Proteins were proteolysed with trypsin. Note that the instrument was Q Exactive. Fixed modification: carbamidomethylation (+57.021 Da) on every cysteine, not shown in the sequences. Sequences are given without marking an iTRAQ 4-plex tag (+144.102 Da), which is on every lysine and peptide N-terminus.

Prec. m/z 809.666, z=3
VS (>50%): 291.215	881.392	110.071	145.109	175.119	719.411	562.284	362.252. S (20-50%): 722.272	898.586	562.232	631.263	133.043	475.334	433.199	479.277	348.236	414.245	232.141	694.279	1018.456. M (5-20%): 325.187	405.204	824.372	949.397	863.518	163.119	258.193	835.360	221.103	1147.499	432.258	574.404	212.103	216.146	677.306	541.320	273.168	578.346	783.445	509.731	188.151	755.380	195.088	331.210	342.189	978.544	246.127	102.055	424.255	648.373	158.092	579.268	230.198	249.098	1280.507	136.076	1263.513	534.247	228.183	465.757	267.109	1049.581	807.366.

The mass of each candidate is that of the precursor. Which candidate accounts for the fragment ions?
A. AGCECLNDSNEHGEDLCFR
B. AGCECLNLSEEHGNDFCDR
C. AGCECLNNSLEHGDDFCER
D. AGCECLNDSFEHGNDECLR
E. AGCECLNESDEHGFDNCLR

Result: E, AGCECLNESDEHGFDNCLR.

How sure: 99%
Marked peaks: 881.392 is y7, 110.071 is H immonium, 145.109 is cleaved tag, 175.119 is y1, 562.284 is y4, 722.272 is b5, 562.232 is b4, 133.043 is C(cam) immonium, 433.199 is b3, 694.279 is a5, 1018.456 is y8, 405.204 is a3, 824.372 is y6, 949.397 is b7, 835.360 is b6, 1147.499 is y9, 216.146 is b1, 677.306 is y5, 273.168 is b2, 509.731 is y8^2, 188.151 is a1, 102.055 is E immonium, 158.092 is y1-NH3, 1280.507 is b10, 534.247 is a4, 807.366 is a6